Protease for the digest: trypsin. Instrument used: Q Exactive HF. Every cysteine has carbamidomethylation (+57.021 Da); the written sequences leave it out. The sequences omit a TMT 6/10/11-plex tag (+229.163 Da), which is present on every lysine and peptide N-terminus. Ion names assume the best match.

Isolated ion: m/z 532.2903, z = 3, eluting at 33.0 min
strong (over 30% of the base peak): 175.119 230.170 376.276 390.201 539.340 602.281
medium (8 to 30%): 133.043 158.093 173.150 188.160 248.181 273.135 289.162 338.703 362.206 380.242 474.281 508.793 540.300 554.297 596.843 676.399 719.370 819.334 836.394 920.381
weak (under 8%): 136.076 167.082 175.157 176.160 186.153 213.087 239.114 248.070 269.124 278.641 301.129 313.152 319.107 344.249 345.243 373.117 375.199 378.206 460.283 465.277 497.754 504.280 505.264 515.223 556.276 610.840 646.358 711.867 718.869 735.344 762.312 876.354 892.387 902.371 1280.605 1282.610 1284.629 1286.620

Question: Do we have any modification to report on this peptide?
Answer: No, none.

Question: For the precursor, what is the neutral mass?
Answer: Result 1593.849 Da; calc: (m/z − 1.00728) × 3.

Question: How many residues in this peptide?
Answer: 10 residues long.

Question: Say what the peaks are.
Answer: Imm-C(cam) 133.043 | y1-NH3 158.093 | y1 175.119 | tag ion 230.170 | y3 375.199 | b3++ 380.242 | b5-H2O++ 465.277 | b5++ 474.281 | b6++ 554.297 | b7++ 610.840 | b8++ 646.358 | y6 735.344 | y7 836.394

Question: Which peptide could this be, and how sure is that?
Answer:
1. GKDTSCLAER	0.99

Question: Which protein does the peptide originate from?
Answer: Protein canopy homolog 3 (Cnpy3, Q9DAU1), residues 201 to 210.

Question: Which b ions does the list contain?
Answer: b3, b5, b6, b7 and b8.

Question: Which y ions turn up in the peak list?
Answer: y1, y3, y6 and y7.

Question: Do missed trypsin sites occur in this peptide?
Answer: 1, after K2.